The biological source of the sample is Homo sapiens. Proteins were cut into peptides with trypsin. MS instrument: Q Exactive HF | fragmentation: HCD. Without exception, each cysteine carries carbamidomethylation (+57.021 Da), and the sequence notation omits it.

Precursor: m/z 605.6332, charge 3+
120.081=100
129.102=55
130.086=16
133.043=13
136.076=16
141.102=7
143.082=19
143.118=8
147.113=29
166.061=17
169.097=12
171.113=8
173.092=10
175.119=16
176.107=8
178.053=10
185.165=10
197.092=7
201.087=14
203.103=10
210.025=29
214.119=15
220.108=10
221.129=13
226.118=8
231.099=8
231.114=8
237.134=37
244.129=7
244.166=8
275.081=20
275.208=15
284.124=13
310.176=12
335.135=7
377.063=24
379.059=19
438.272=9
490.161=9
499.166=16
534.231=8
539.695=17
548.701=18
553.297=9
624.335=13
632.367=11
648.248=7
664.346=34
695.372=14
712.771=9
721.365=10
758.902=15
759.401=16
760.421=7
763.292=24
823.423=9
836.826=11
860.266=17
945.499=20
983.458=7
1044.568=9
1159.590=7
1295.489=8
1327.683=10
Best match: VNCNPADVGQQLEDKK
Probability correct: 0.99
PTMs: only the fixed ones
Molecular formula: C74H123N23O28S
Calculated mass: 1813.8629 Da
Intensity explained: 26%
Backbone bonds with an ion: 10 of 15
Organism: Homo sapiens
Precursor neutral mass: 1813.878 Da
Termini: one end was not made by the enzyme
Assigned peaks:
y1-H2O 129.102
y1-NH3 130.086
imm(C(cam)) 133.043
y1 147.113
b2-NH3 197.092
b2 214.119
y2 275.208
y5 632.367
y12 2+ 664.346
y13 2+ 721.365
y6 760.421
y8 945.499
y9 1044.568
y10 1159.590
y12 1327.683